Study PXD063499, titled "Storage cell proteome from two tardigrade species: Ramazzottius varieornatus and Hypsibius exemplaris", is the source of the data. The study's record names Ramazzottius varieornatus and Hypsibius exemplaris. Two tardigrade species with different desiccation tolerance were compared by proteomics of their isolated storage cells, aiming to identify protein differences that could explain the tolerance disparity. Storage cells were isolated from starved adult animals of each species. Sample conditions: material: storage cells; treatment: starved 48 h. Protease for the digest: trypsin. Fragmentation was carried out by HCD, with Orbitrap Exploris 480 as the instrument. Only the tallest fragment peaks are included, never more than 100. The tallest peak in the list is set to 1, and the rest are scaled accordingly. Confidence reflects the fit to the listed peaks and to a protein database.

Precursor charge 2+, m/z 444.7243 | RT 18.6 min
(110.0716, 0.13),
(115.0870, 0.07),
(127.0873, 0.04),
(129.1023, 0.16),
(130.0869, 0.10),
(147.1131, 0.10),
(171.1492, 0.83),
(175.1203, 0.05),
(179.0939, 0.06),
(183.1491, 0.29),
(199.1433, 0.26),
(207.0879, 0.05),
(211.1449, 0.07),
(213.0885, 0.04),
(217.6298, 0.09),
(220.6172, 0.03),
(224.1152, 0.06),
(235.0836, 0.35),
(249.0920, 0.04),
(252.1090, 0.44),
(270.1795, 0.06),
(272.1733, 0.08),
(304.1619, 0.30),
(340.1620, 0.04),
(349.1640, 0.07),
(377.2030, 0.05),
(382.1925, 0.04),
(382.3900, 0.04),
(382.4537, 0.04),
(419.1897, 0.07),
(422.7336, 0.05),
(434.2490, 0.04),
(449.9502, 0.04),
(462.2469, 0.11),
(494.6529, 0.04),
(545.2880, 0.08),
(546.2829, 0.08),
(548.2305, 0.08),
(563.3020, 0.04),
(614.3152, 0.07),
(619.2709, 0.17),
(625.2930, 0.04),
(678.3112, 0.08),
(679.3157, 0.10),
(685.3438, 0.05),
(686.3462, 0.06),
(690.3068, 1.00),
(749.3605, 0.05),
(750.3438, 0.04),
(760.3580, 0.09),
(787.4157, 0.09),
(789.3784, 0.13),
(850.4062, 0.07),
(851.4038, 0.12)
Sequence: VVAAEDER
Confidence: 99%
Theoretical neutral mass: 887.4349 Da
Mass error: -0.9 ppm
Share of listed intensity explained: 44%
Cleavages seen: 7 of 7
Source protein: glycogenin glucosyltransferase (RvY_10136-1, A0A1D1VGA2)
Order not shown by the fragments: none
Fragment assignments: 171.1492 -> a2, 175.1203 -> y1, 199.1433 -> b2, 270.1795 -> b3, 304.1619 -> y2, 419.1897 -> y3, 548.2305 -> y4, 619.2709 -> y5, 690.3068 -> y6, 789.3784 -> y7